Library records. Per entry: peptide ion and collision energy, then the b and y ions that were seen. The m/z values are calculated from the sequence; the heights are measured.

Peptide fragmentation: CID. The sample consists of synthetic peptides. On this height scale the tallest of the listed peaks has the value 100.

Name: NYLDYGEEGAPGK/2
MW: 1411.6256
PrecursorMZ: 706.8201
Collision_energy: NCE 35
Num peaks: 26
204.134 1 y2
278.114 14 b2
301.187 63 y3
372.224 8 y4
372.680 3 y8²⁺
391.198 22 b3
429.246 11 y5
454.211 1 y9²⁺
506.225 14 b4
511.725 1 y10²⁺
558.288 12 y6
568.267 4 y11²⁺
649.799 7 y12²⁺
669.288 15 b5
687.331 11 y7
726.309 4 b6
744.352 34 y8
855.352 7 b7
907.416 38 y9
984.395 10 b8
1022.443 60 y10
1041.416 8 b9
1112.453 100 b10
1135.527 68 y11
1209.506 1 b11
1266.527 5 b12

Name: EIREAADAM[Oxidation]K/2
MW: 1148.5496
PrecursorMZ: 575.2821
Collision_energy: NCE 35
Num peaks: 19
276.128 2 y5²⁺
294.148 6 y2
365.185 50 y3
399.235 4 b3
428.712 4 b8²⁺
454.219 3 y8²⁺
480.212 6 y4
502.229 3 b9²⁺
510.761 100 y9²⁺
528.278 4 b4
551.249 5 y5
599.315 3 b5
622.286 4 y6
670.352 6 b6
751.329 4 y7
785.379 100 b7
856.416 22 b8
907.430 1 y8
1003.451 20 b9

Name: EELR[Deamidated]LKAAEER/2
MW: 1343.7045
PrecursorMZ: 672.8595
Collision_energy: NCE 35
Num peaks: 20
259.092 4 b2
304.162 35 y2
372.177 6 b3
408.732 1 y7²⁺
433.204 5 y3
487.275 6 y8²⁺
504.241 12 y4
529.262 3 b4
543.817 42 y9²⁺
575.278 28 y5
608.338 11 y10²⁺
642.346 100 b5
703.373 27 y6
816.457 54 y7
841.478 3 b7
912.515 2 b8
973.543 3 y8
1041.557 19 b9
1086.627 1 y9
1170.600 3 b10

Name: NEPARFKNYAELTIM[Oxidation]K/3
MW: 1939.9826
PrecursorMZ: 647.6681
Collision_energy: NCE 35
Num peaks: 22
244.093 6 b2
294.148 2 y2
358.180 1 b6²⁺
407.232 1 y3
479.249 4 b8²⁺
508.280 5 y4
560.780 8 b9²⁺
568.284 2 b5
596.299 3 b10²⁺
621.364 11 y5
715.352 1 b6
717.362 2 b12²⁺
750.407 9 y6
767.886 3 b13²⁺
800.929 2 y13²⁺
821.444 10 y7
824.428 2 b14²⁺
843.447 5 b7
849.456 100 y14²⁺
897.946 3 b15²⁺
984.507 4 y8
1098.550 2 y9

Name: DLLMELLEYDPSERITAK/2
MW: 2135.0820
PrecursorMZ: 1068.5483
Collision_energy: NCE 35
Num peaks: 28
342.202 3 b3
473.243 1 b4
588.383 4 y5
602.285 4 b5
715.370 11 b6
717.425 1 y6
767.909 4 y13²⁺
828.454 9 b7
852.911 1 b14²⁺
897.951 5 y15²⁺
901.510 100 y8
954.493 3 y16²⁺
957.496 14 b8
959.977 2 b16²⁺
995.496 1 b17²⁺
1011.035 12 y17²⁺
1016.537 14 y9
1120.559 8 b9
1179.600 16 y10
1235.586 4 b10
1308.643 15 y11
1421.727 10 y12
1534.811 4 y13
1663.854 1 y14
1704.815 2 b14
1817.899 2 b15
1918.947 2 b16
1989.984 2 b17

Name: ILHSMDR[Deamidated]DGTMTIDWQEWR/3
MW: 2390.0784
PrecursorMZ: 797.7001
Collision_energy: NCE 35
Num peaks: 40
361.198 21 y2
364.234 3 b3
402.693 3 y5²⁺
460.206 1 y6²⁺
485.227 1 b8²⁺
490.241 22 y3
516.749 7 y7²⁺
564.261 8 b10²⁺
567.272 8 y8²⁺
582.307 1 b5
618.299 26 y4
629.781 8 b11²⁺
632.793 10 y9²⁺
680.305 24 b12²⁺
683.316 2 y10²⁺
697.334 5 b6
711.827 2 y11²⁺
736.847 18 b13²⁺
769.341 5 y12²⁺
804.379 19 y5
847.883 2 y13²⁺
854.419 4 b7
887.400 14 b15²⁺
905.397 2 y14²⁺
919.406 100 y6
951.430 20 b16²⁺
969.446 4 b8
1014.433 2 y16²⁺
1015.951 27 b17²⁺
1026.467 3 b9
1032.490 27 y7
1082.962 2 y17²⁺
1108.991 24 b18²⁺
1127.515 8 b10
1133.537 23 y8
1258.555 8 b11
1264.578 5 y9
1359.603 3 b12
1472.687 1 b13
1587.714 1 b14

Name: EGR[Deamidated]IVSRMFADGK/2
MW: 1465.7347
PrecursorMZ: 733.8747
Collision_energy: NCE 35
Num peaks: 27
319.161 21 y3
344.156 10 b3
390.198 11 y4
456.224 3 y8²⁺
457.241 3 b4
505.758 5 y9²⁺
537.267 7 y5
539.279 2 b9²⁺
556.309 5 b5
562.300 6 y10²⁺
632.311 3 b11²⁺
640.843 12 y11²⁺
643.341 1 b6
660.822 7 b12²⁺
668.307 13 y6
669.353 41 y12²⁺
799.442 4 b7
824.408 6 y7
911.440 17 y8
930.483 8 b8
1010.509 29 y9
1077.551 18 b9
1123.593 24 y10
1148.588 44 b10
1263.615 100 b11
1320.636 11 b12
1337.699 1 y12

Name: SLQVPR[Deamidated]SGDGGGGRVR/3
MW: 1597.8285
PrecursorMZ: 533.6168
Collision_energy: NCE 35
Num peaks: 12
201.123 6 b2
329.182 16 b3
329.691 1 y7²⁺
415.715 2 y9²⁺
428.250 22 b4
459.231 2 y10²⁺
525.303 1 b5
528.259 1 b11²⁺
586.300 100 y12²⁺
635.834 27 y13²⁺
658.374 1 y7
699.863 55 y14²⁺

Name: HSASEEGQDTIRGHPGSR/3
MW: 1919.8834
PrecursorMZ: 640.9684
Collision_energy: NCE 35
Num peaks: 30
225.098 10 b2
296.135 2 b3
383.167 1 b4
416.225 6 y4
440.249 1 y8²⁺
490.773 51 y9²⁺
512.210 4 b5
521.707 1 b10²⁺
548.286 4 y10²⁺
553.284 3 y5
578.249 4 b11²⁺
610.306 12 y6
612.316 4 y11²⁺
640.826 1 y12²⁺
656.300 1 b12²⁺
684.811 1 b13²⁺
705.348 15 y13²⁺
753.340 2 b14²⁺
766.407 1 y7
769.869 8 y14²⁺
801.866 2 b15²⁺
813.385 41 y15²⁺
826.333 2 b8
830.377 3 b16²⁺
848.904 60 y16²⁺
873.893 4 b17²⁺
879.491 1 y8
892.420 100 y17²⁺
941.360 7 b9
980.538 1 y9

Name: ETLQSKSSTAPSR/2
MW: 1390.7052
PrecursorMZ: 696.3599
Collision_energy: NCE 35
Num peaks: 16
359.204 8 y3
430.241 4 y4
524.773 2 y10²⁺
531.289 3 y5
559.272 2 b5
581.315 6 y11²⁺
618.321 7 y6
631.839 7 y12²⁺
687.367 100 b6
705.353 18 y7
774.399 1 b7
833.448 7 y8
920.480 16 y9
962.479 2 b9
1033.516 2 b10
1048.538 5 y10

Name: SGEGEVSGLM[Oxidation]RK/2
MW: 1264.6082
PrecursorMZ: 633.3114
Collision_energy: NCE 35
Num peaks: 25
274.103 10 b3
303.214 10 y2
331.125 5 b4
354.197 3 y6²⁺
403.731 9 y7²⁺
450.249 12 y3
460.167 19 b5
468.253 3 y8²⁺
496.763 66 y9²⁺
559.236 38 b6
560.259 10 b11²⁺
561.285 31 y10²⁺
563.333 8 y4
589.795 12 y11²⁺
620.355 55 y5
646.268 8 b7
703.289 2 b8
707.387 100 y6
806.455 64 y7
816.373 7 b9
935.498 11 y8
963.409 4 b10
992.519 18 y9
1119.510 8 b11
1121.562 1 y10

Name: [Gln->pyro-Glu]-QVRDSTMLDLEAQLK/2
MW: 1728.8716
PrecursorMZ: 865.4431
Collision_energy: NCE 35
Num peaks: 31
260.197 4 y2
367.209 1 b3
388.255 2 y3
457.724 3 b8²⁺
459.293 20 y4
465.269 2 y8²⁺
482.236 9 b4
515.237 2 b9²⁺
571.779 13 b10²⁺
588.335 7 y5
636.300 9 b11²⁺
670.315 3 b6
671.819 4 b12²⁺
701.419 43 y6
735.848 3 b13²⁺
760.393 3 y13²⁺
792.390 10 b14²⁺
801.356 24 b7
816.446 13 y7
914.440 29 b8
929.530 9 y8
1029.467 100 b9
1060.571 6 y9
1142.551 24 b10
1161.618 3 y10
1248.650 12 y11
1271.594 46 b11
1342.631 24 b12
1363.677 3 y12
1470.689 35 b13
1583.773 19 b14

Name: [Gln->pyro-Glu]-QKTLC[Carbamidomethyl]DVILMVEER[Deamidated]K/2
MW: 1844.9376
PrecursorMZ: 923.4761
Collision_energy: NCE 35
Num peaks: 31
304.198 1 y2
433.241 8 y3
454.266 4 b4
527.784 4 b9²⁺
559.318 2 y9²⁺
562.283 18 y4
593.304 2 b10²⁺
614.297 12 b5
616.831 1 y10²⁺
642.838 21 b11²⁺
661.352 30 y5
696.847 1 y11²⁺
729.324 20 b6
771.881 2 b13²⁺
792.392 100 y6
828.392 14 b7
850.423 4 b14²⁺
867.960 1 y14²⁺
905.476 84 y7
941.476 18 b8
1018.560 13 y8
1054.560 20 b9
1117.629 14 y9
1185.601 20 b10
1232.656 14 y10
1284.669 27 b11
1392.686 19 y11
1413.712 13 b12
1542.754 10 b13
1606.818 4 y13
1699.839 2 b14